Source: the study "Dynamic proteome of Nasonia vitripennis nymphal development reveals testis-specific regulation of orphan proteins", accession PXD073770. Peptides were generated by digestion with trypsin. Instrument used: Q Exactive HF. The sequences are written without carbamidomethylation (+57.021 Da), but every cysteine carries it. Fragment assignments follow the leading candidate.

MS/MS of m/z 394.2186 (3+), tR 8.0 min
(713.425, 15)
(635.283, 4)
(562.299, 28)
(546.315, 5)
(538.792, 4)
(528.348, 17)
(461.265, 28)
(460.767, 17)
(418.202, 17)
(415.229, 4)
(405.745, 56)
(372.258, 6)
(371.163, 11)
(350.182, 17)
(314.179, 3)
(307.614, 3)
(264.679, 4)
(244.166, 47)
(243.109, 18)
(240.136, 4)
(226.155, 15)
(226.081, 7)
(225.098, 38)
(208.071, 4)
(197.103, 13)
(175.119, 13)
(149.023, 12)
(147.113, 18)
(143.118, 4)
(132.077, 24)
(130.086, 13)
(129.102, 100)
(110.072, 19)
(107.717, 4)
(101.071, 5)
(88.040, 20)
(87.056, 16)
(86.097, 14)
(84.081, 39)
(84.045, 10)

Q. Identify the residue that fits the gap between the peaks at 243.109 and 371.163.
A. A gap of 128.054 fits glutamine (Q), residue mass 128.059.

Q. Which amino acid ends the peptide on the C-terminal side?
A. K, lysine.

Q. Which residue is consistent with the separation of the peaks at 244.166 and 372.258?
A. Spacing 128.092 -> lysine (K), residue mass 128.095.

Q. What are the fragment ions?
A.
84.045 → imm. Q-17
84.081 → imm. K-17
87.056 → a1
101.071 → imm. Q
129.102 → y1-18
130.086 → y1-17
147.113 → y1
225.098 → b2-18
226.081 → b2-17
226.155 → y2-18
243.109 → b2
244.166 → y2
264.679 → y5(2+)
371.163 → b3
372.258 → y3
405.745 → y9(2+)
461.265 → y10-17(2+)
528.348 → y5
635.283 → b7-18
713.425 → y8

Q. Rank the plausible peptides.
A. NQQPGGAGVKPK
Assignment confidence: 0.99